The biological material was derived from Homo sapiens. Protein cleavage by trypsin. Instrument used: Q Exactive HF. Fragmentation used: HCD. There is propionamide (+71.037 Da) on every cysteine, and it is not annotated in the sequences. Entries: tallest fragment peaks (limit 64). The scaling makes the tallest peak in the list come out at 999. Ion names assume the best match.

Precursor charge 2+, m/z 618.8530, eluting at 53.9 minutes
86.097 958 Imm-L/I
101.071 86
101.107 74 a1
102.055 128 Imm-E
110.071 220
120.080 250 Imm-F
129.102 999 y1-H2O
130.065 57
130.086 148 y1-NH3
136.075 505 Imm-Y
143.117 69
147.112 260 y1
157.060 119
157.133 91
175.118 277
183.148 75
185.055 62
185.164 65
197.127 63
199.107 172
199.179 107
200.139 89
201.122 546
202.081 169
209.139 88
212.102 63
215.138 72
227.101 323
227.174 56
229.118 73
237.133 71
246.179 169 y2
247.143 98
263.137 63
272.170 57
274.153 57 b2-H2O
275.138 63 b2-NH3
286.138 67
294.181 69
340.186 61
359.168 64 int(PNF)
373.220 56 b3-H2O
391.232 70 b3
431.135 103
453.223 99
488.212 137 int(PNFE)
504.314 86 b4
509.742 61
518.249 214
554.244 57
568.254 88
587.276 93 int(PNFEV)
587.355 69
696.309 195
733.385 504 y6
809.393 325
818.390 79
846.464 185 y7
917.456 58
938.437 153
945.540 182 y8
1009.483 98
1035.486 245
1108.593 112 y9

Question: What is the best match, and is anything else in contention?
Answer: KYVLPNFEVK, probability 99%

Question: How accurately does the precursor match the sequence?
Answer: Referenced to the computed m/z of 618.8530, the error is 0.0 ppm.

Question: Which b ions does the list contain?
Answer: b3 and b4.

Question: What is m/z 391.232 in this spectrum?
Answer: At m/z 391.232: b3, corresponding to the first 3 residues (KYV), charge 1+.